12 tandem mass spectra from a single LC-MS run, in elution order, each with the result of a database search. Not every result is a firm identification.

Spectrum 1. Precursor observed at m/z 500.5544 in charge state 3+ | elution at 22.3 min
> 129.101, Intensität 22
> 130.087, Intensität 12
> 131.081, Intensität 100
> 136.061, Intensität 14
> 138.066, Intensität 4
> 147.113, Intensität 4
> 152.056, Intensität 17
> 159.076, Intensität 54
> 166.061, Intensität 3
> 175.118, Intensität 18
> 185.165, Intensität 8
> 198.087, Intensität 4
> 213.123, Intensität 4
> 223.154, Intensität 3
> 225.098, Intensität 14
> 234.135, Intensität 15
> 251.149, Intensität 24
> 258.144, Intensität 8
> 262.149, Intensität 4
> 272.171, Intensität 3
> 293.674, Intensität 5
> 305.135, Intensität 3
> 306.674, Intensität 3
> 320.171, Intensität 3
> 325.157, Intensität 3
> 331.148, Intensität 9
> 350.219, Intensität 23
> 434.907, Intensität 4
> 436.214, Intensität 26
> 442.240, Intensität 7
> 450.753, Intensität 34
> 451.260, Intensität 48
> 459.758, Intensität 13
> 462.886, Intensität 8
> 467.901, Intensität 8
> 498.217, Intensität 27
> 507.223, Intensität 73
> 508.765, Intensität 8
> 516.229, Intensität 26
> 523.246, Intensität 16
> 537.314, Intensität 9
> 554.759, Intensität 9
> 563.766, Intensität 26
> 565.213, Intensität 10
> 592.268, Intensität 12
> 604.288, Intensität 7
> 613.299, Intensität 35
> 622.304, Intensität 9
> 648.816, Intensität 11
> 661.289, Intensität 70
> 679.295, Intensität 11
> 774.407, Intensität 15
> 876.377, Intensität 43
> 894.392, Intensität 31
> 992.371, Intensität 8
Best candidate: SAVLHSQSS(ph)SSSSR (65%); else SAVLHSQS(ph)SSSSSR (30%)
The site of the modification is ambiguous.
Annotated peaks (first sequence):
131.081	a2
159.076	b2
894.392	y9-H3PO4
436.214	y4
516.229	y10-H3PO4 2+
350.219	int VLH
175.118	y1
523.246	y5
592.268	y6-H3PO4
679.295	y7-H3PO4
565.213	y10 2+
622.304	y12-H3PO4 2+
258.144	b3
992.371	y9
262.149	y2

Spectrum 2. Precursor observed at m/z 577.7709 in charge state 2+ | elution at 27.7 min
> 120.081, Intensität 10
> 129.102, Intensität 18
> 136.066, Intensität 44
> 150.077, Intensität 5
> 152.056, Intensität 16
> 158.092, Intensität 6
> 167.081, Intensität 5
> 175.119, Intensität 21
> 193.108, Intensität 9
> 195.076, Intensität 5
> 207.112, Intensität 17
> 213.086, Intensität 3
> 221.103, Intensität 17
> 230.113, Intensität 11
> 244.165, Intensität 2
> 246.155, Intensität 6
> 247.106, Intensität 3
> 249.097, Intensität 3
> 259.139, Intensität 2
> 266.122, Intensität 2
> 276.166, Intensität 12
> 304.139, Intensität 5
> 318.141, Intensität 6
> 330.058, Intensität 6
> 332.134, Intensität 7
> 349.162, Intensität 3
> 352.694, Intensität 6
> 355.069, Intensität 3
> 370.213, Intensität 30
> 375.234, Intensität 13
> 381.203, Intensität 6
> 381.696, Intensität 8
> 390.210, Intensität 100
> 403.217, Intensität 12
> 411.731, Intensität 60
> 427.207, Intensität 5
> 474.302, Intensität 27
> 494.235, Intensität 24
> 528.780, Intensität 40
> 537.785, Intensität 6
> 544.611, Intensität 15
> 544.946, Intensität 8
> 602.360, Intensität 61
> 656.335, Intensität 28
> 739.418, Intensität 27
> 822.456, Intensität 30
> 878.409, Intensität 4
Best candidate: AYT(ph)HQVVTR (99%)
Elemental formula: C47H76N15O17P
Annotated peaks:
602.360	y5
411.731	y7-H3PO4 2+
528.780	p-H3PO4 2+
822.456	y7-H3PO4
370.213	y6 2+
474.302	y4
739.418	y6
175.119	y1
207.112	a2
375.234	y3
276.166	y2
318.141	b3-H3PO4
158.092	y1-NH3
266.122	int HQ
259.139	y2-NH3

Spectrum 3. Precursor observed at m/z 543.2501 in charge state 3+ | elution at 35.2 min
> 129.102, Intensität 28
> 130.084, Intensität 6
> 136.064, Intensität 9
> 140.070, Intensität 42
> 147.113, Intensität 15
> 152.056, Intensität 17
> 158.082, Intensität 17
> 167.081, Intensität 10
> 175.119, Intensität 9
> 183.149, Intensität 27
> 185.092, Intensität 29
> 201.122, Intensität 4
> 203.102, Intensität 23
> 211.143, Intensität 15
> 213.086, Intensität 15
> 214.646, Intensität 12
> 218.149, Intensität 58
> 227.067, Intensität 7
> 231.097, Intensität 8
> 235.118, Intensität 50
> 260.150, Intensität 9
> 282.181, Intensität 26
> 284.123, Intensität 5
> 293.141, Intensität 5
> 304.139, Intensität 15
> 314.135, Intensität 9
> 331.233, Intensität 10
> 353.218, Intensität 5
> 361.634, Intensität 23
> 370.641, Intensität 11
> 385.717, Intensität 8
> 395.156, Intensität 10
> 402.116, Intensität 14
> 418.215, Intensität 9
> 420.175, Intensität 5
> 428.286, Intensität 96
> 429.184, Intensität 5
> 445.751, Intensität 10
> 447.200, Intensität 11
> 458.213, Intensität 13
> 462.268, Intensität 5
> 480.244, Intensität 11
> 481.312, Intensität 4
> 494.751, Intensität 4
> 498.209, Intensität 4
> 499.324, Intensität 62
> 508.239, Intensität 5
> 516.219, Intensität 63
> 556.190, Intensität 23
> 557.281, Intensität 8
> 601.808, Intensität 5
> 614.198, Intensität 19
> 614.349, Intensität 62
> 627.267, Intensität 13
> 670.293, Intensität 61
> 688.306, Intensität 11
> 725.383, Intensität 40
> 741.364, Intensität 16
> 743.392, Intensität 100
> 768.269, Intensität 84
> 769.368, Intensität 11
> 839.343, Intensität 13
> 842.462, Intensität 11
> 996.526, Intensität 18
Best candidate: ETPHS(ph)PGVEDAPIAK (90%); else ET(ph)PHSPGVEDAPIAK (5%)
The site of the modification is ambiguous.
Elemental formula: C67H107N18O27P
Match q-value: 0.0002
Annotated peaks (first sequence):
743.392	y7
428.286	y4
768.269	b7-H2O
516.219	b10-H3PO4 2+
499.324	y5
614.349	y6
218.149	y2
235.118	int PH
725.383	y7-H2O
129.102	y1-H2O
183.149	int PI-CO
282.181	int API
556.190	int PHS(ph)PG
203.102	a2
614.198	b5-H2O
996.526	y10
211.143	int PI
147.113	y1
213.086	b2-H2O
402.116	int PHS(ph)
214.646	y4 2+
842.462	y8
447.200	b4-H2O
688.306	b7-H3PO4
331.233	y3
231.097	b2
130.084	y1-NH3
601.808	y12-H3PO4 2+
284.123	int DAP
353.218	int APIA
201.122	y2-NH3

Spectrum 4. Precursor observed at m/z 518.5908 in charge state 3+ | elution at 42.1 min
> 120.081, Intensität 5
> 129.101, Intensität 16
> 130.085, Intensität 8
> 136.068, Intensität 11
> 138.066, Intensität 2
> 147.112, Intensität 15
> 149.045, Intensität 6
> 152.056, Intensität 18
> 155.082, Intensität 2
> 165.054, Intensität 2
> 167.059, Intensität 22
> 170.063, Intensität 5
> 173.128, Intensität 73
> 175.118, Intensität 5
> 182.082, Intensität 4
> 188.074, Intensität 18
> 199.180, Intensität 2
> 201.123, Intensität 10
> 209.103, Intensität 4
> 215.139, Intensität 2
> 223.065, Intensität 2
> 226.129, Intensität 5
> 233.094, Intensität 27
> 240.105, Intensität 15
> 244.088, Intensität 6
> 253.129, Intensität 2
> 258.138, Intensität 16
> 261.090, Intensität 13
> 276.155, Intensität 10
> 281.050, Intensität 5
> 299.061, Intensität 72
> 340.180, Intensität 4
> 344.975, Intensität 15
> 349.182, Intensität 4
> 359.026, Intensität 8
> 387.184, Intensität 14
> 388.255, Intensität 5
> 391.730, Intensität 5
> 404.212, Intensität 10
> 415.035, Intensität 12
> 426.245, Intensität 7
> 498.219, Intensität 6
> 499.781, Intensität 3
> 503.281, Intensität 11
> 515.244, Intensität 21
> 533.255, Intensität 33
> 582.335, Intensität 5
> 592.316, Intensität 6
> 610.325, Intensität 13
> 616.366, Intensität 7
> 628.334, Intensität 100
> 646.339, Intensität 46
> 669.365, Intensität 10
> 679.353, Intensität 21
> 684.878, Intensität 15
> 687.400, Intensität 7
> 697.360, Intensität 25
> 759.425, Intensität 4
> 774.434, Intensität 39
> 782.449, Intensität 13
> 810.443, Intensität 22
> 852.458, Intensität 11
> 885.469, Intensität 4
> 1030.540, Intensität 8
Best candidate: SLS(ph)RPSSLIEQEK (90%); else SLSRPS(ph)SLIEQEK (5%)
The site of the modification is ambiguous.
Elemental formula: C62H109N18O26P
Annotated peaks (first sequence):
628.334	y5-H2O
173.128	a2
646.339	y5
533.255	y4
697.360	b7-H3PO4
810.443	b8-H3PO4
515.244	y4-H2O
129.101	y1-H2O
684.878	y12-H3PO4 2+
147.112	y1
387.184	y3-NH3
610.325	b6-H3PO4
276.155	y2
201.123	b2
404.212	y3
1030.540	y9
130.085	y1-NH3
426.245	b4-H3PO4
349.182	b7-H3PO4 2+
759.425	y6

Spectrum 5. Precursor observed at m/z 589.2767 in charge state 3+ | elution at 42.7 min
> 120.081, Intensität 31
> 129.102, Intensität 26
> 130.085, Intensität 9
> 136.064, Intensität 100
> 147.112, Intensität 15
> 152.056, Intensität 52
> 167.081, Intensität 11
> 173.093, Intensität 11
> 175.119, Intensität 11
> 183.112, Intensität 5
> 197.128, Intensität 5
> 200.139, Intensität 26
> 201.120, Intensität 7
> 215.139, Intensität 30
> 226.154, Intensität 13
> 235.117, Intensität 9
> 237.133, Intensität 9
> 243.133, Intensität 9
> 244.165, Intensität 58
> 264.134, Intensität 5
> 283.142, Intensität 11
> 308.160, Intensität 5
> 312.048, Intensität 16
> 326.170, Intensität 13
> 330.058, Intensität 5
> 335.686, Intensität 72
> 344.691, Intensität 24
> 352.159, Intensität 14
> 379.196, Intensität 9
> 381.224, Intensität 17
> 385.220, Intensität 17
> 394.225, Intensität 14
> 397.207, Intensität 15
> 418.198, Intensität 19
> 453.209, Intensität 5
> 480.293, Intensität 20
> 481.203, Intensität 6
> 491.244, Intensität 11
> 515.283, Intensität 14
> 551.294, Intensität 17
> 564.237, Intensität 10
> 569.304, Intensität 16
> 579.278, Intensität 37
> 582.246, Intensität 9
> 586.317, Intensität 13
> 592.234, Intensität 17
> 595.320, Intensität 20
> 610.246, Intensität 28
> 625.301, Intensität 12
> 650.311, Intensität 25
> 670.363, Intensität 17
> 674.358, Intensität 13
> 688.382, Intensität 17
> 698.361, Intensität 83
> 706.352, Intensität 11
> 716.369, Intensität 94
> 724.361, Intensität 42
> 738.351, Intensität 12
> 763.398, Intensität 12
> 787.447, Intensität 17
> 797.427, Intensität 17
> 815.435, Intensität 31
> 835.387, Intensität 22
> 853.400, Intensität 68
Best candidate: ETRIS(ph)FVEEDVHPK (85%); else ET(ph)RISFVEEDVHPK (10%)
The site of the modification is ambiguous.
Elemental formula: C74H117N20O28P
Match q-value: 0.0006
Annotated peaks (first sequence):
716.369	b6-H3PO4
853.400	y7
244.165	y2
724.361	y6
815.435	b7-H3PO4
120.081	Imm-F
129.102	y1-H2O
835.387	y7-H2O
480.293	y4
595.320	y5
418.198	y7-H2O 2+
381.224	y3
569.304	b5-H3PO4
147.112	y1
352.159	int DVH
226.154	y2-H2O
706.352	y6-H2O
130.085	y1-NH3
481.203	int EDVH

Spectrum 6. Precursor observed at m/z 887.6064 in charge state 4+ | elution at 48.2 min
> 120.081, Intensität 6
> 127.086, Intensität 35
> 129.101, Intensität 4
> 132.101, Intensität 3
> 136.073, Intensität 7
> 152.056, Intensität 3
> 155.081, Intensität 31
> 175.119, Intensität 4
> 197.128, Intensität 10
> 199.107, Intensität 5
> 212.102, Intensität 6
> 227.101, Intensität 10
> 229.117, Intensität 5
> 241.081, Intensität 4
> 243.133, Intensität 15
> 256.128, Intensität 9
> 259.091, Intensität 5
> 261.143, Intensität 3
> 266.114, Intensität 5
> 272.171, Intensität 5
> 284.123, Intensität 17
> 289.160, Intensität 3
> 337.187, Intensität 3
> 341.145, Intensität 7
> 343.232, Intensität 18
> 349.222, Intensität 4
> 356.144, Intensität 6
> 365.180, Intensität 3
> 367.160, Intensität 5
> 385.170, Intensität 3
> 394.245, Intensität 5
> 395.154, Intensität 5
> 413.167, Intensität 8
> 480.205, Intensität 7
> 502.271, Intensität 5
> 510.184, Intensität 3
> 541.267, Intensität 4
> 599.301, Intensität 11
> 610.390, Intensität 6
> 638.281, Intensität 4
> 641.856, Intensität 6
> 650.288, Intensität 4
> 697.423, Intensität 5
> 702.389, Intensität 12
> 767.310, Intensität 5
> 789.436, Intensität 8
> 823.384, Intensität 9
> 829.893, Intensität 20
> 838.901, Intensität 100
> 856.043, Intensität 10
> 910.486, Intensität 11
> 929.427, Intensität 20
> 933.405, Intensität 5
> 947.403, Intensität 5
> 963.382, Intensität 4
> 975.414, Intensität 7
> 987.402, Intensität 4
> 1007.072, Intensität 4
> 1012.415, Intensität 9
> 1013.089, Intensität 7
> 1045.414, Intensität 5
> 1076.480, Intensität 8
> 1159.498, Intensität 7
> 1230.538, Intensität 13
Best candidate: GPEENYSRPEAPNEFYDGDHDNDKES(ph)DVEI (55%); else GPEENYSRPEAPNEFY(ph)DGDHDNDKESDVEI (35%)
The site of the modification is ambiguous.
Annotated peaks (first sequence):
127.086	a2
155.081	b2
284.123	b3
243.133	y2-H2O
1230.538	b11
256.128	a3
413.167	b4
341.145	int PNE
136.073	Imm-Y
1159.498	b10
356.144	int PEE
120.081	Imm-F
395.154	b4-H2O
266.114	b3-H2O
933.405	b8
385.170	a4
132.101	y1
510.184	b5-NH3
261.143	y2

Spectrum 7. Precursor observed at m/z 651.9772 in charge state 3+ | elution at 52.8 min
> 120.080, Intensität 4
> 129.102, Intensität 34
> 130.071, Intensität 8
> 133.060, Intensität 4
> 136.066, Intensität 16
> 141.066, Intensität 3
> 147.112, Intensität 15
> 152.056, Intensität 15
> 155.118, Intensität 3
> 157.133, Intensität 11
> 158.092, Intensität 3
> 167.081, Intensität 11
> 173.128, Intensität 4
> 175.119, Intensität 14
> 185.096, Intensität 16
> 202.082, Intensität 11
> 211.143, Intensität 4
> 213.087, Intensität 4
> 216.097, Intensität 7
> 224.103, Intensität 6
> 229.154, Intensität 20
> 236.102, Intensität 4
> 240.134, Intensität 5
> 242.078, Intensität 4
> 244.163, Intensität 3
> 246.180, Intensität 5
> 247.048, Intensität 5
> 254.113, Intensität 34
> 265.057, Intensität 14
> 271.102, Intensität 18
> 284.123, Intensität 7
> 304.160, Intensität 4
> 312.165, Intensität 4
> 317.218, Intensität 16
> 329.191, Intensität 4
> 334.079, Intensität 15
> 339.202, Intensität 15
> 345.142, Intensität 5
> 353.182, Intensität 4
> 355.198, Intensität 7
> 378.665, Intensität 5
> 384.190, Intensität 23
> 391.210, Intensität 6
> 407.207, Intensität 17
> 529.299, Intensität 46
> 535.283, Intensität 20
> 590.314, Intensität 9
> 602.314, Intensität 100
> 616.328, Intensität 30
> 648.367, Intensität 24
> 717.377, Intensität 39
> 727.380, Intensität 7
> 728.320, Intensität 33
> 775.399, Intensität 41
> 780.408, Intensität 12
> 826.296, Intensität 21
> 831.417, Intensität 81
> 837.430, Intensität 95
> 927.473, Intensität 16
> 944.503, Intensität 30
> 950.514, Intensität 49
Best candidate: SNS(ph)LSEQLAINTSPDAVK (65%); else SNSLS(ph)EQLAINTSPDAVK (25%); else S(ph)NSLSEQLAINTSPDAVK (5%)
The site of the modification is ambiguous.
Annotated peaks (first sequence):
831.417	y8
529.299	y5
717.377	y7
129.102	y1-H2O
728.320	b7-H3PO4
944.503	y9
616.328	y6
384.190	b4-H3PO4
826.296	b7
229.154	y2-NH3
271.102	b3-H3PO4
407.207	y8-H2O 2+
927.473	y9-NH3
317.218	y3
147.112	y1
202.082	b2
284.123	int PDA
246.180	y2
345.142	int SEQ

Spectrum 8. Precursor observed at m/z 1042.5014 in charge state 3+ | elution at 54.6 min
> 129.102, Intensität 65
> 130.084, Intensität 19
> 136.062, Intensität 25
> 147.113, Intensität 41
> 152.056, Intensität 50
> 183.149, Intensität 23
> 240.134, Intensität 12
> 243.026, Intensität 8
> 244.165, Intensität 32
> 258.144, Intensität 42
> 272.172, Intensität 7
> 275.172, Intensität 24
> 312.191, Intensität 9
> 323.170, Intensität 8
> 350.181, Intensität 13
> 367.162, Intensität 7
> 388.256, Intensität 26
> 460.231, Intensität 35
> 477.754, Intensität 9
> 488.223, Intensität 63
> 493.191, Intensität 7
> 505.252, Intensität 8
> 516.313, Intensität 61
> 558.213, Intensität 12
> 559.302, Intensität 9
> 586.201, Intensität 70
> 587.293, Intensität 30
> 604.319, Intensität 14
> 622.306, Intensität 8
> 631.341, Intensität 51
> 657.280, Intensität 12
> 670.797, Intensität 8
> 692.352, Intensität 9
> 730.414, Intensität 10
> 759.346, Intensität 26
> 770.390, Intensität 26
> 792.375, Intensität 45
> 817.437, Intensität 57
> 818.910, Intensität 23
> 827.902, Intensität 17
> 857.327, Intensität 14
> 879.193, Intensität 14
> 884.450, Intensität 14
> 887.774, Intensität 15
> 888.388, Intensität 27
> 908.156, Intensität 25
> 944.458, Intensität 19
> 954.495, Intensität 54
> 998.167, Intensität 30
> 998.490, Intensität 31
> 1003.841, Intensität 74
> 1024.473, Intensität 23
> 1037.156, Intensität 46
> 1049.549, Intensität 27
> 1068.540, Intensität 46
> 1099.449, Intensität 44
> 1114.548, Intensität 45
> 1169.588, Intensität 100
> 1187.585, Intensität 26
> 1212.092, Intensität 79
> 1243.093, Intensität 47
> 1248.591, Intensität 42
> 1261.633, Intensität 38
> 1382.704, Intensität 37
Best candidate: QGS(ph)LHVGDEILEINGTNVTNHSVDQLQK (99%)
Elemental formula: C128H210N39O50P
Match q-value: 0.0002
Annotated peaks:
1169.588	y10
586.201	b5-NH3
129.102	y1-H2O
516.313	y4
817.437	y7
954.495	y8
631.341	y5
1068.540	y9
1099.449	b10-NH3
258.144	y2-NH3
147.113	y1
1382.704	y12
388.256	y3
275.172	y2
818.910	y15-H2O 2+
130.084	y1-NH3
827.902	y15 2+
857.327	b8-NH3
884.450	y16 2+
604.319	b6-H3PO4
730.414	y6
477.754	y8 2+
670.797	b12-H2O 2+
505.252	b5-H3PO4
493.191	b9-H2O 2+

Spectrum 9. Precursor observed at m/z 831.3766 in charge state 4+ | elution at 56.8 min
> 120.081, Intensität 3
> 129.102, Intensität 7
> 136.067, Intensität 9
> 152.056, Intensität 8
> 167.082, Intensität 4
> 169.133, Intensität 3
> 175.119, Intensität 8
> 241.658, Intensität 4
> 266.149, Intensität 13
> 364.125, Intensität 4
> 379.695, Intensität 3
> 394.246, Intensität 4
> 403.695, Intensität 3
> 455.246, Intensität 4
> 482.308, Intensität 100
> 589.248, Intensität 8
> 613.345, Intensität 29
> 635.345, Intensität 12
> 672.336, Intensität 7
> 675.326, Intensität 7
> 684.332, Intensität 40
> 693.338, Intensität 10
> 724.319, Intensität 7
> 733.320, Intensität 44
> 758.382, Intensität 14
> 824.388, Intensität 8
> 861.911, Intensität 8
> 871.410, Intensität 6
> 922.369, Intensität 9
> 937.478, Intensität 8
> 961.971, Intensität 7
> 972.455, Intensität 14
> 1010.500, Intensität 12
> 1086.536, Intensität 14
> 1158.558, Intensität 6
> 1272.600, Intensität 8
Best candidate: S(ph)PVKPMDSITS(ph)PSIAELHNSVTNC(cam)DPPLR (85%); else S(ph)PVKPMDSIT(ph)SPSIAELHNSVTNC(cam)DPPLR (15%)
The site of the modification is ambiguous.
Elemental formula: C134H222N38O52P2S2
Annotated peaks (first sequence):
482.308	y4
972.455	y8
266.149	b3-H3PO4
1010.500	y18 2+
922.369	b8
824.388	b8-H3PO4
937.478	b9-H3PO4
861.911	y15 2+
1272.600	y11
175.119	y1
961.971	y17 2+
1158.558	y10
871.410	y7
364.125	b3
394.246	b4-H3PO4
241.658	y4 2+
167.082	b2-H3PO4

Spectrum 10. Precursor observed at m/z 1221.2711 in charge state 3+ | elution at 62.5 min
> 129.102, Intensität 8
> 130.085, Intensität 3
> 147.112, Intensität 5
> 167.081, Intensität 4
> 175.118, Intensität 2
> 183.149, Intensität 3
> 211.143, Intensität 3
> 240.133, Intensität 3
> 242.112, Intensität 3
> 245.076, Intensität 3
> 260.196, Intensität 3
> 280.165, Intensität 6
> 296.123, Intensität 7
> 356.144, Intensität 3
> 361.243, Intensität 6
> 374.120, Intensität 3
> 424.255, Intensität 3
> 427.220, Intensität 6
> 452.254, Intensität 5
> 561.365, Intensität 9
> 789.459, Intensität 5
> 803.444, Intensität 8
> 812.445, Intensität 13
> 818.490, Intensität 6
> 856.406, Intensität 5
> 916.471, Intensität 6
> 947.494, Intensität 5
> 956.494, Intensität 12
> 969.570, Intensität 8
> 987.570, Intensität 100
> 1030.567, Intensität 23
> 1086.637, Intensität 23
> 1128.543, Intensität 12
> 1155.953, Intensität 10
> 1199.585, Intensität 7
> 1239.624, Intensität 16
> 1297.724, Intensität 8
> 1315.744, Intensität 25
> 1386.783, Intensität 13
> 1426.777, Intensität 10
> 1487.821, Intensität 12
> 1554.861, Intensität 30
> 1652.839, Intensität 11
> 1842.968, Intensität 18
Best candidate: TAS(ph)PLPLRPDAPVEKS(ph)PEETATQVPSLESLTLK (70%); else T(ph)ASPLPLRPDAPVEKS(ph)PEETATQVPSLESLTLK (30%)
The site of the modification is ambiguous.
Annotated peaks (first sequence):
987.570	y9
1554.861	b15-H3PO4
1315.744	y12
1086.637	y10
1030.567	b10-H3PO4
1842.968	y17
1386.783	y13
956.494	y18-H3PO4 2+
1487.821	y14
1128.543	b10
1652.839	b15
1426.777	b14-H3PO4
561.365	y5
1297.724	b13-H3PO4
129.102	y1-H2O
969.570	y9-H2O
1199.585	b11
916.471	b8
361.243	y3
818.490	b8-H3PO4
427.220	int PSLE
452.254	b5-H3PO4
147.112	y1
183.149	int PL-CO
242.112	b3-H3PO4
211.143	int PL
356.144	int PEE
130.085	y1-NH3
260.196	y2

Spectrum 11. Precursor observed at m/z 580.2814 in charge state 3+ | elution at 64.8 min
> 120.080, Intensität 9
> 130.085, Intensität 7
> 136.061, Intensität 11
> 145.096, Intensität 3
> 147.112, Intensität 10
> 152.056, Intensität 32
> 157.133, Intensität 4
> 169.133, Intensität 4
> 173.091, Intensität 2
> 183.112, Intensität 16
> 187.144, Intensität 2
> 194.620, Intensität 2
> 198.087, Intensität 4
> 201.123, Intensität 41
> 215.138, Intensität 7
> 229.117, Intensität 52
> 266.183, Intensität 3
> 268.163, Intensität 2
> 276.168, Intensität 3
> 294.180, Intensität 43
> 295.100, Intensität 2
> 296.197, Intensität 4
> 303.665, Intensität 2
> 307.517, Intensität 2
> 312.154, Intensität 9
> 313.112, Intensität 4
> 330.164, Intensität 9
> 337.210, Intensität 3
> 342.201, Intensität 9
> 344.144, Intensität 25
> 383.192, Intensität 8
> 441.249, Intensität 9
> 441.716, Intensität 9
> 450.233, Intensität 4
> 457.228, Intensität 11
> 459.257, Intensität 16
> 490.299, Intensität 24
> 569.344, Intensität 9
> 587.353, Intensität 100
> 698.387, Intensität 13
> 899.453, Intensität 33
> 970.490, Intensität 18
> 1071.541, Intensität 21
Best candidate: LDLDLTADS(ph)QPPVFK (99%)
Elemental formula: C75H120N17O28P
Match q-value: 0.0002
Annotated peaks:
587.353	y5
229.117	b2
294.180	y2
201.123	a2
899.453	y8-H3PO4
344.144	int DLD
490.299	y4
1071.541	y10-H3PO4
970.490	y9-H3PO4
698.387	y6-NH3
457.228	b4
147.112	y1
441.249	int PPVF
312.154	int DLT-H2O
120.080	Imm-F
342.201	b3
330.164	int DLT
215.138	int LT
130.085	y1-NH3
450.233	y8-H3PO4 2+
145.096	int TA-CO
276.168	y2-H2O
187.144	int LT-CO
173.091	int TA

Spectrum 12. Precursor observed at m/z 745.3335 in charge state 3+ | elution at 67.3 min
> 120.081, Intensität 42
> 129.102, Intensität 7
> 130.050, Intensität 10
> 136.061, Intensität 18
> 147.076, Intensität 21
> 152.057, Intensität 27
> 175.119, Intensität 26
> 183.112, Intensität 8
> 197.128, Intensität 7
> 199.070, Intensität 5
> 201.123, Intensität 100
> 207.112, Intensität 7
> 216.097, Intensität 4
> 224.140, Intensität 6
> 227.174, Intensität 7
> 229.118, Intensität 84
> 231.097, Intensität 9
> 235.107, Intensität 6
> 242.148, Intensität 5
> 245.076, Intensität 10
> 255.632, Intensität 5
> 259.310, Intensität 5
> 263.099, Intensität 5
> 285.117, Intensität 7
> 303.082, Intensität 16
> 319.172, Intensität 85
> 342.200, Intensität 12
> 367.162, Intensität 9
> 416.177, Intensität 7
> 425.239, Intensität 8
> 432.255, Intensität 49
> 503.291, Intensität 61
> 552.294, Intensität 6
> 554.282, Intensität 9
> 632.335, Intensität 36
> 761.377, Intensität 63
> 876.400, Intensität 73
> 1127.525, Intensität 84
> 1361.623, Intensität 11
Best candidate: DLLTEGQSFS(ph)SLDEEALGSR (35%); else DLLTEGQS(ph)FSSLDEEALGSR (25%); else DLLTEGQSFSS(ph)LDEEALGSR (25%)
The site of the modification is ambiguous.
Annotated peaks (first sequence):
201.123	a2
319.172	y3
229.118	b2
876.400	y8
761.377	y7
503.291	y5
432.255	y4
120.081	Imm-F
632.335	y6
175.119	y1
342.200	b3
245.076	int DE
231.097	int TE
554.282	b5-H2O
425.239	b4-H2O
416.177	int TEGQ
227.174	int LL
207.112	int SF-CO
235.107	int SF
242.148	int ALG
216.097	int QS

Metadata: The sample material stems from Homo sapiens. Proteins were subjected to digestion with trypsin. Run on Q Exactive Plus.